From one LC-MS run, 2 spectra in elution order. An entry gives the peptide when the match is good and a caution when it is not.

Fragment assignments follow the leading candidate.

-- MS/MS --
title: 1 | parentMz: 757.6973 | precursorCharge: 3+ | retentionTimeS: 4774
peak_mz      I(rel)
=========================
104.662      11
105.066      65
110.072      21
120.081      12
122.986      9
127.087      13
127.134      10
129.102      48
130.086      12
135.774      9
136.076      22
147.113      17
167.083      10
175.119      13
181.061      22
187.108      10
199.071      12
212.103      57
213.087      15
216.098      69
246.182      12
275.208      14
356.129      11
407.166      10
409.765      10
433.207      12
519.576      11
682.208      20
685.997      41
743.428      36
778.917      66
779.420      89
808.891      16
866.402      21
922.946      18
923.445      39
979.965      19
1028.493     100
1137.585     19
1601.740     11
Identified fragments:
147.113,y1
275.208,y2
743.428,y6
1137.585,y9
808.891,y13 2+
866.402,y14 2+
922.946,y15 2+
979.965,y16 2+
1028.493,y17 2+
685.997,y17 3+
216.098,b2
129.102,y1-H2O
130.086,y1-NH3
199.071,b2-NH3
110.072,imm. H
120.081,imm. F
923.445,y15 2+ M+1
Best hit: SQPNLDTC[Carbamidomethyl]AFHEQPELQ[Deamidated]KK
Posterior probability: 99%
Formula: C97H151N27O34S | Intensity explained: 50%

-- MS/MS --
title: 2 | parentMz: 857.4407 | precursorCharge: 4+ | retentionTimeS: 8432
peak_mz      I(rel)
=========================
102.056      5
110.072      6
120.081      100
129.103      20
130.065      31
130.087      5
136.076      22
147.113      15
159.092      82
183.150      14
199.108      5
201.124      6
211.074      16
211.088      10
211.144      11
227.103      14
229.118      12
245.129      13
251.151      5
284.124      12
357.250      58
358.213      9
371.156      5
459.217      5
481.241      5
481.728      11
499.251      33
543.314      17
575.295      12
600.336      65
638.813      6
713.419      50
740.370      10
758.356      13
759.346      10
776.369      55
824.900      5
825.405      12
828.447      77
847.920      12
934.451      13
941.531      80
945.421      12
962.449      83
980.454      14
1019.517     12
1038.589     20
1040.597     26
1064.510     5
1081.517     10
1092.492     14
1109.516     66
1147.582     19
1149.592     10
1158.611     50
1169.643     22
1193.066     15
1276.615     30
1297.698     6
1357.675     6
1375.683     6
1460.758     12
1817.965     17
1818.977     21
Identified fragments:
147.113,y1
357.250,y3
543.314,y5
600.336,y6
713.419,y7
828.447,y8
941.531,y9
1040.597,y10
1169.643,y11
1297.698,y12
1460.758,y13
1817.965,y16
251.151,b2
1357.675,b23 2+
129.103,y1-H2O
130.087,y1-NH3
575.295,b5-NH3
776.369,b7-NH3
962.449,b8-NH3
481.241,b8-H2O 2+
481.728,b8-NH3 2+
1109.516,b9-NH3
1276.615,b11-H2O
638.813,b11-H2O 2+
183.150,internal-PI-CO
199.108,internal-EP-CO
201.124,internal-EV-CO
211.144,internal-PI
227.103,internal-EP
229.118,internal-EV
245.129,internal-FP
284.124,internal-GEP
358.213,internal-PFI
102.056,imm. E
110.072,imm. H
120.081,imm. F
136.076,imm. Y
159.092,imm. W
1818.977,y16 M+1
Best hit: LHNLNSNWFPAGSK[Carbamyl]PFIYQEVIDLGGEPIK
Posterior probability: 80%
Runners-up: [Carbamyl]-LHNLNSNWFPAGSKPFIYQEVIDLGGEPIK - 10%
Positional isomers that this scan does not fully resolve.

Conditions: The sample comes from Homo sapiens. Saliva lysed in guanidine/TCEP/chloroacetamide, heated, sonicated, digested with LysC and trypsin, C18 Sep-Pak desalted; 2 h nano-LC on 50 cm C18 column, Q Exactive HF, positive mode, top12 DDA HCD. Experimental condition: material: stimulated saliva; extract: LysC and trypsin digest; method: nano-LC C18 reversed phase, Q Exactive HF, top12 DDA HCD. The digest was prepared with trypsin. Fragmentation method: HCD.